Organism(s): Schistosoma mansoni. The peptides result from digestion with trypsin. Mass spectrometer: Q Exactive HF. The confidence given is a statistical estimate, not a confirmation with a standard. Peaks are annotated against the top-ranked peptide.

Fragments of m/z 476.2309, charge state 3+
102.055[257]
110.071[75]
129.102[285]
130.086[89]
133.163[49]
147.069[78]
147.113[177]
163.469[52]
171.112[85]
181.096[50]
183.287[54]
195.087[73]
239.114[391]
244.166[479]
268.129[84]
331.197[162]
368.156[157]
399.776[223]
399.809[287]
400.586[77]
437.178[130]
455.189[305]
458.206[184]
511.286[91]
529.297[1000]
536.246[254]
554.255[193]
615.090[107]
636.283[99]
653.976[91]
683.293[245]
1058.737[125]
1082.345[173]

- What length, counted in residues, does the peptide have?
  Peptide length = 13 residues.

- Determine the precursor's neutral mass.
  (m/z − 1.00728) × 3 = 1425.671 Da.

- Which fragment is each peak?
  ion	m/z
y1	147.11
y2	244.17
y3	331.20
y5	529.30
b2	239.11
b3	368.16
b4	455.19
b5	554.26
b6	683.29
y1-H2O	129.10
y1-NH3	130.09
y5-H2O	511.29
b4-H2O	437.18
b5-H2O	536.25
immonium E	102.06
immonium H	110.07

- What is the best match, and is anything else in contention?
  THESVENTPTSPK
Probability: 99%

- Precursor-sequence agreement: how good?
  The deviation from the calculated m/z of 476.2318 is -1.9 ppm.

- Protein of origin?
  Nucleolar protein 12 (G4VSL0), residues 203 to 215.